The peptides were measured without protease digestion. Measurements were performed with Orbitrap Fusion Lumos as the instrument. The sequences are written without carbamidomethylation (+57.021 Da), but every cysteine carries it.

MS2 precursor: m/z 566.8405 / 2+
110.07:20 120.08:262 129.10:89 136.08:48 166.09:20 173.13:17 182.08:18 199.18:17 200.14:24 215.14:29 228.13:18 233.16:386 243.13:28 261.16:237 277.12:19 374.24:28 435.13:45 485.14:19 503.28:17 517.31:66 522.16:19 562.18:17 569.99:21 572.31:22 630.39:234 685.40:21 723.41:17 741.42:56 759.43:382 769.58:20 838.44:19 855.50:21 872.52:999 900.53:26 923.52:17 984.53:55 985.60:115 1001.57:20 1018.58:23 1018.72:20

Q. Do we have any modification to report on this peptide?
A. No, none to report.

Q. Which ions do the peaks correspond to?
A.
ion	m/z
y(4)+	517.31
y(5)+	630.39
y(6)+	759.43
y(7)+	872.52
y(8)+	985.60
b(2)+	261.16
b(3)+	374.24
b(4)+	503.28
b(7)+	900.53
b(8)+	1001.57
y(2)-H2O+	215.14
y(6)-H2O+	741.42
y(7)-NH3+	855.50
a(2)+	233.16
int LE	243.13
immonium F	120.08

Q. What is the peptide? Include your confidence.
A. FLLEIRQTL
ID confidence: 99%

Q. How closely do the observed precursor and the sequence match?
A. Theoretical m/z 566.8399; mass error +1.1 ppm.

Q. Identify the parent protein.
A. Sorting nexin-13 (SNX13, Q9Y5W8, Homo sapiens), residues 129 to 137.

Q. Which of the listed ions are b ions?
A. b2, b3, b4, b7 and b8.